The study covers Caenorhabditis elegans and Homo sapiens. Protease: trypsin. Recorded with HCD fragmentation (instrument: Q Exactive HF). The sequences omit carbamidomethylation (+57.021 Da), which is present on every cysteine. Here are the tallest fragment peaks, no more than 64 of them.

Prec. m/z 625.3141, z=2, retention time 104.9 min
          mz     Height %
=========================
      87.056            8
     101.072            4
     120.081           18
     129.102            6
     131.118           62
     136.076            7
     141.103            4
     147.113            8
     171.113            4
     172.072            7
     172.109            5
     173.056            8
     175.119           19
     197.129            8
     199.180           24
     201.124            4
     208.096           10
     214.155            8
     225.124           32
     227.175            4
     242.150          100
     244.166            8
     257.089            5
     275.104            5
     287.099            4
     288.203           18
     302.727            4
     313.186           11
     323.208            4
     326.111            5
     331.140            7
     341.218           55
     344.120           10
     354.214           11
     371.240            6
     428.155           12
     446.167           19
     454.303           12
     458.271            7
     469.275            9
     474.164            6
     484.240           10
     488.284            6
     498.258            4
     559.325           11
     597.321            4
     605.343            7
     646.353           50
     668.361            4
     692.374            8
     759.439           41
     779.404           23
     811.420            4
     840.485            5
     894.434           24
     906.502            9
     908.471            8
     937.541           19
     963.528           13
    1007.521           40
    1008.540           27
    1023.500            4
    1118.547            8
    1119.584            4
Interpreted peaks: imm. N at 87.056, imm. F at 120.081, b2 at 173.056, y1 at 175.119, b3 at 287.099, y2 at 288.203, b4-18 at 326.111, b4 at 344.120, b5-17 at 474.164, y4 at 488.284, y5 at 559.325, y6 at 646.353, y7 at 759.439, y8 at 906.502, y9 at 963.528
Call: DGNGFISAAELR [0.99]
Mods: none
Calculated monoisotopic mass: 1248.6099 Da
Bond coverage: 9 of 11
From protein: Calmodulin (cmd-1, O16305)
Residues: 96-107
Taxon: Caenorhabditis elegans
Precursor neutral mass: 1248.614 Da
Likely co-fragmented peptide: LQAPTGLDLPPK/2 at m/z 625.36, with y1 at 147.113, b2 at 242.150, y2 at 244.166, b3 at 313.186, y3 at 341.218, y4 at 454.303, y8 at 840.485, y9 at 937.541